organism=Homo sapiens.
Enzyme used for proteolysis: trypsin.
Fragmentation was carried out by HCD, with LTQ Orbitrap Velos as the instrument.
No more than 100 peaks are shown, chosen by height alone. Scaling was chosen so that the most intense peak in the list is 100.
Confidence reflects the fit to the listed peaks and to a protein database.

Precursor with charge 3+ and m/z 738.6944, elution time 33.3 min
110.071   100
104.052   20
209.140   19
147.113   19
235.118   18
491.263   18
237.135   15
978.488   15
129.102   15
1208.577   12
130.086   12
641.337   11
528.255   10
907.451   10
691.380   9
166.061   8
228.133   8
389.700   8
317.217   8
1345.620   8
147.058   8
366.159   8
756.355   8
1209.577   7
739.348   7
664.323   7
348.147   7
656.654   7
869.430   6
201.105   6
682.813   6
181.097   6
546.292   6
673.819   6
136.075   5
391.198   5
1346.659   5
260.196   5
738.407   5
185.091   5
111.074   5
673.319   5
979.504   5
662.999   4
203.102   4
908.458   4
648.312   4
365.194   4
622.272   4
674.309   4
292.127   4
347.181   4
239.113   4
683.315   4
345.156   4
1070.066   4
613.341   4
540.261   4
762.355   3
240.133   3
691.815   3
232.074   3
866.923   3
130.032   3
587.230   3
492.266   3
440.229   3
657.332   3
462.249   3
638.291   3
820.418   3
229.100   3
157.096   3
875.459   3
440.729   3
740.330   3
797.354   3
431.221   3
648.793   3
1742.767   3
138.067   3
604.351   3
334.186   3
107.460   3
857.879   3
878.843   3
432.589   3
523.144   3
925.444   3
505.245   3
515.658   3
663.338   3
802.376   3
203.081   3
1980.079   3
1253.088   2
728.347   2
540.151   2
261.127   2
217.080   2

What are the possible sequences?
MPHVQYIHTEASESLC(+71.04)GLK
Estimated confidence: 0.90

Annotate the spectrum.
104.05  M immonium
110.07  H immonium
111.07  H immonium isotope
129.10  y1-H2O
130.09  y1-NH3
136.08  Y immonium
147.11  y1
201.11  a2
209.14  HV-CO internal
217.08  SE internal
228.13  VQ internal
229.10  b2
232.07  C(+71.04)G internal
235.12  PH internal
237.14  HV internal
239.11  HT internal
260.20  y2
292.13  QY internal
317.22  y3
334.19  PHV internal
345.16  LC(+71.04)G internal
348.15  b3-H2O
365.19  HVQ internal
366.16  b3
391.20  VQY internal
491.26  y4
492.27  y4 isotope
528.26  HVQY internal
604.35  y5
664.32  y12-H2O++
673.32  y12++
673.82  y12++ isotope
691.38  y6
728.35  a6
756.36  b6
762.36  b13++
797.35  b14-NH3++
820.42  y7
869.43  b7
907.45  y8
908.46  y8 isotope
978.49  y9
1208.58  y11
1209.58  y11 isotope
1345.62  y12

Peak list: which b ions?
b2, b3, b6, b7 and b13.

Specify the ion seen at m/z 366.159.
m/z 366.159 corresponds to b3, i.e. the first 3 residues (MPH), charge 1+.

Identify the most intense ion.
The ion at m/z 110.071 is H immonium, corresponding to the immonium ion of histidine.

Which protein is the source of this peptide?
Metalloproteinase inhibitor 3 (TIMP3, P35625), residues 76 to 94.